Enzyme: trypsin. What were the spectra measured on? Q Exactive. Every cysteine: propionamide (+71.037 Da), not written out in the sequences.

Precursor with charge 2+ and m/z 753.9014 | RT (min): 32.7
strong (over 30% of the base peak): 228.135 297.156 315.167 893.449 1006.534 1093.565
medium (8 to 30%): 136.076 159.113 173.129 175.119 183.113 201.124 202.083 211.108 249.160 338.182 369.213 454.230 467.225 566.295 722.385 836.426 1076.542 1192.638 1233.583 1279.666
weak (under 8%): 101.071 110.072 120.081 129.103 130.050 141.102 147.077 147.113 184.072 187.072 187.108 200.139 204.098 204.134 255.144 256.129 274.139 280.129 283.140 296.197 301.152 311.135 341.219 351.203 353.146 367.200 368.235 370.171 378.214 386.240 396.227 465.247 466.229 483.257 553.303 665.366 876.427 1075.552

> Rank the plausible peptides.
  LNSVSLGNGVVEYR 0.99

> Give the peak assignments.
y1 175.119 | y2 338.182 | y3 467.225 | y4 566.295 | y5 665.366 | y6 722.385 | y7 836.426 | y8 893.449 | y9 1006.534 | y10 1093.565 | y11 1192.638 | y12 1279.666 | b2 228.135 | b3 315.167 | y8-NH3 876.427 | y10-H2O 1075.552 | y10-NH3 1076.542 | b2-NH3 211.108 | b3-H2O 297.156 | b4-H2O 396.227 | b5-H2O 483.257 | a2 200.139 | int(SV-CO) 159.113 | int(SL-CO) 173.129 | int(SL-H2O) 183.113 | int(NS-H2O) 184.072 | int(SV) 187.108 | int(SL) 201.124 | int(NS) 202.083 | int(SVS-H2O) 256.129 | int(SVS) 274.139 | int(NSV-H2O) 283.140 | int(NSV) 301.152 | Imm-Y 136.076

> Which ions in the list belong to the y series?
y1, y2, y3, y4, y5, y6, y7, y8, y9, y10, y11 and y12.

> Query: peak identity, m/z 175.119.
The ion observed at m/z 175.119 is y1. It represents the last residue (R), charge 1+.

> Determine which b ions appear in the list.
b2 and b3.

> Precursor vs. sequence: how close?
Calculated m/z: 753.8992; error: +2.9 ppm.